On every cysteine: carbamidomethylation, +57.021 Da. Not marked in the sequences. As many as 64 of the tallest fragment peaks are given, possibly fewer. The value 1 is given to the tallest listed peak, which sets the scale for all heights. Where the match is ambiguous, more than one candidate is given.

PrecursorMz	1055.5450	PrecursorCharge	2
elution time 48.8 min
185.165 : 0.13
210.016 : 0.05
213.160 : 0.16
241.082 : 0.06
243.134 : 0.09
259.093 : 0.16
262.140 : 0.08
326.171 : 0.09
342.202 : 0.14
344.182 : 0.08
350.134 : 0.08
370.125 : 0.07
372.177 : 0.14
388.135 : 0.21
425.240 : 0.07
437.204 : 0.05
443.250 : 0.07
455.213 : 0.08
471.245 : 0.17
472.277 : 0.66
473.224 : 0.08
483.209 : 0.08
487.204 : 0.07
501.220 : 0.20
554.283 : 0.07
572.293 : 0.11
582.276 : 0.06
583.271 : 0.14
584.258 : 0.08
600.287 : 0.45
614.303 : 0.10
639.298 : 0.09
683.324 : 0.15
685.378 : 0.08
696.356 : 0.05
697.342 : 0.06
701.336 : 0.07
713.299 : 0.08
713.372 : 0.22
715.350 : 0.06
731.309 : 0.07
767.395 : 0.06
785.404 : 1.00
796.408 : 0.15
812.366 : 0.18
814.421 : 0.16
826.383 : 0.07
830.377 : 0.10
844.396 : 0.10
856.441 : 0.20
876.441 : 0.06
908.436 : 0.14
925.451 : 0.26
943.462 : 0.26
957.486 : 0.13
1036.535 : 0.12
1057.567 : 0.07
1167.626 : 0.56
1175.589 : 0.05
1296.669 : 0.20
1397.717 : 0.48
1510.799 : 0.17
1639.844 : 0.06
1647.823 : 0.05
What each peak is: 262.14 -> y2+; 472.28 -> y4+; 785.40 -> y7+; 856.44 -> y8+; 957.49 -> y9+; 1167.63 -> y11+; 1296.67 -> y12+; 1397.72 -> y13+; 1510.80 -> y14+; 1639.84 -> y15+; 213.16 -> b2+; 342.20 -> b3+; 471.25 -> b4+; 600.29 -> b5+; 713.37 -> b6+; 814.42 -> b7+; 943.46 -> b8+; 767.40 -> y7-H2O+; 1036.54 -> y10-H2O+; 876.44 -> y16-NH3++; 582.28 -> b5-H2O+; 796.41 -> b7-H2O+; 925.45 -> b8-H2O+; 185.17 -> a2+; 443.25 -> a4+; 572.29 -> a5+; 685.38 -> a6+; 241.08 -> int. EE-H2O; 243.13 -> int. IE; 259.09 -> int. EE; 326.17 -> int. PLD; 344.18 -> int. EIT; 370.13 -> int. EEE-H2O; 372.18 -> int. IEE; 388.14 -> int. EEE; 455.21 -> int. EPLD; 473.22 -> int. EEIT; 501.22 -> int. IEEE; 583.27 -> int. PTAPSE; 639.30 -> int. PSEPLD
Top hit: VIEEEITELPTAPSEPLDK
Confidence: confident
PTMs: none | Chemical formula: C93H152N20O35 | Monoisotopic mass: 2109.0729 Da | Error: +1.2 ppm | Cleavages seen: 12 of 18 | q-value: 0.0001 | Protein's organism: Synechocystis sp. | Precursor neutral mass: 2109.075 Da

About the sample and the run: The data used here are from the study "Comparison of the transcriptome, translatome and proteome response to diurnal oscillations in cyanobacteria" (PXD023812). The specimen is from Synechocystis sp. PCC 6803 substr. GT-I. Experimental condition: strain: PCC 6803 substrain GT-I; material: cells; medium: BG-11; setting: turbidostat photobioreactor, artificial day-night light regime, 7% CO2. Protease used: trypsin. Data were collected with HCD fragmentation on Q Exactive HF.